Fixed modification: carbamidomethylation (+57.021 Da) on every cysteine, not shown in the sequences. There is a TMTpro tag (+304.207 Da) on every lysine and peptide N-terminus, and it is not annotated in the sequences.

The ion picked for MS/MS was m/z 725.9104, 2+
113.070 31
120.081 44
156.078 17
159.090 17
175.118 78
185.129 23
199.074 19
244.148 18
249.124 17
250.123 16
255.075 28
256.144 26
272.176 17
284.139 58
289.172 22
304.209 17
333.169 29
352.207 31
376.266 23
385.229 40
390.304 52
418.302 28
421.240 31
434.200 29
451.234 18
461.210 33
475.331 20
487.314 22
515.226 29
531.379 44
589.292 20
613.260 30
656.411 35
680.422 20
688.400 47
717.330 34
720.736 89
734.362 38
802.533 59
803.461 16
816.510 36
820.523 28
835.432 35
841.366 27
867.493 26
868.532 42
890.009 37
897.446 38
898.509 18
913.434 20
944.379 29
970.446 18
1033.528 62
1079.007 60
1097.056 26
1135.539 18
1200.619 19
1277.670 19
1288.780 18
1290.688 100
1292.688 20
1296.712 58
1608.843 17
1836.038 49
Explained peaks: [(120.081, "immonium F"), (159.090, "immonium W"), (175.118, "y1"), (390.304, "a1"), (418.302, "b1"), (434.200, "y3-NH3"), (451.234, "y3"), (531.379, "b2"), (717.330, "y5-NH3"), (734.362, "y5"), (1033.528, "y7")]
ID: LIWPWFER
P(correct): 90%
Also possible: LLWPWFER (prob. 5%)
Leucine and isoleucine cannot be told apart here.
Theoretical neutral mass: 1449.8093 Da
Bonds covered: 5 of 7
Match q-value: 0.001
Residues the ladder does not order: P4-W5, F6-E7

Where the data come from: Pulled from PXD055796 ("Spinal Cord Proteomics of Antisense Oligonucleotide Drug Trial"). The specimen is from Homo sapiens. Experimental condition: run type: fraction series; material: spinal cord tissue; extract: high-pH reversed-phase peptide fraction; fraction: 43. Enzymatic digestion was performed using trypsin. Instrument used: Orbitrap Astral. Fragmentation used: HCD.